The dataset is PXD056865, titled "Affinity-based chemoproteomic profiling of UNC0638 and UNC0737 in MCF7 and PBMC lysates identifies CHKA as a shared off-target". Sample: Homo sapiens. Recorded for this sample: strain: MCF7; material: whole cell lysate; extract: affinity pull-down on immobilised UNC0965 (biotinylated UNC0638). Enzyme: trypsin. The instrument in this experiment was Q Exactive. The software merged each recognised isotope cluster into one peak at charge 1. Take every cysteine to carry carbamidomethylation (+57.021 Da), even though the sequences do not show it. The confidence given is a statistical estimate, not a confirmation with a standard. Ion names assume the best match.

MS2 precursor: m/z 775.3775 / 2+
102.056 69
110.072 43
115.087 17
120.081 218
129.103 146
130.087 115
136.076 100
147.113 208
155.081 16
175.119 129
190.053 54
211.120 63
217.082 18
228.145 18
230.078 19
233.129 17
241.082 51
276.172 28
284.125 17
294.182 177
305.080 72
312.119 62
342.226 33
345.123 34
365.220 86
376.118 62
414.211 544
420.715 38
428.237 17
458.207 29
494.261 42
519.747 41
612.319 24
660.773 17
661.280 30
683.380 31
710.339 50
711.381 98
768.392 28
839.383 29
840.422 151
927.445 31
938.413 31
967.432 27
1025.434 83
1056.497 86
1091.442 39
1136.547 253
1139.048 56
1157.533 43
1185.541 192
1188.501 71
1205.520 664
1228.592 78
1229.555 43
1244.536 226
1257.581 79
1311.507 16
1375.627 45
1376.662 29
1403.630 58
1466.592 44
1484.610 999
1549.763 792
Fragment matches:
- y1 +K, 147.113
- y2 +F, 294.182
- y3 +A, 365.220
- y4 +E, 494.261
- y6 +SE, 710.339
- y7 +E, 839.383
- y10 +PTV, 1136.547
- b2 +AR, 228.145
- b4 +AD, 414.211
- b6 +PT, 612.319
- b7 +V, 711.381
- b8 +E, 840.422
- b8²⁺, 420.715
- b9 +S, 927.445
- b10 +E, 1056.497
- b11 +E, 1185.541
- b13 +AF, 1403.630
- y1-H2O, 129.103
- y1-NH3, 130.087
- y2-H2O, 276.172
- b2-NH3, 211.120
- b10-H2O²⁺, 519.747
- prec, 1549.763
- int(ADP), 284.125
- Imm-E, 102.056
- Imm-F, 120.081
Sequence: ARADPTVESEEAFK 99%
Elemental formula: C66H104N18O25
Error: -1.0 ppm
Share of listed intensity explained: 51%
Bond coverage: 10 of 13
From protein: Mortality factor 4-like protein 2 (MORF4L2, Q15014)
Residues: 103-116
Observed mass: 1548.740 Da
Order taken from the database: A1-R2, A3-D4, P5-T6